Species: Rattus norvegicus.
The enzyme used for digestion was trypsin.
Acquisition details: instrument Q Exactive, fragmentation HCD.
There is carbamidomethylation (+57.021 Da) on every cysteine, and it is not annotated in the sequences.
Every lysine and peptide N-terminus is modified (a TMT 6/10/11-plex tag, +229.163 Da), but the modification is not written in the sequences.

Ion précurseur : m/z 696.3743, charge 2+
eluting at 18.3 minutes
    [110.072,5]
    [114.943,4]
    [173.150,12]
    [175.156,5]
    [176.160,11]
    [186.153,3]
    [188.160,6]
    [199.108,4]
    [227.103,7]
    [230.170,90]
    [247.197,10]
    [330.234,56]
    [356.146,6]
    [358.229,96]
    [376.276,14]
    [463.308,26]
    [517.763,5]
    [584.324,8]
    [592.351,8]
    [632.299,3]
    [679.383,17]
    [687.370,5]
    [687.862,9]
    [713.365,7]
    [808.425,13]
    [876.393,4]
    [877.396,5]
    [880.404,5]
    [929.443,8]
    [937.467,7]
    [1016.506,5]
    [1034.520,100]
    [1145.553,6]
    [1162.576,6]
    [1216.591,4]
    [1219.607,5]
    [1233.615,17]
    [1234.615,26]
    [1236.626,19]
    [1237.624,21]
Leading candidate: QPEESESK - high
Modified residues: only the fixed ones
Formula: C53[13C]8H100N12[15N]2O22
Calculated mass: 1390.7346 Da
Mass error: -0.4 ppm
Intensity explained: 73%
Observed mass: 1390.734 Da
Order taken from the database: none
Peak annotations: y1 376.276; y2 463.308; y3 592.351; y4 679.383; y5 808.425; y6 937.467; y7 1034.520; y7++ 517.763; b1 358.229; b3 584.324; b4 713.365; b6 929.443; y7-H2O 1016.506; a1 330.234; parent-H2O++ 687.370; parent-NH3++ 687.862; int. PE-CO 199.108; int. PE 227.103; int. PEE 356.146; tag ion 230.170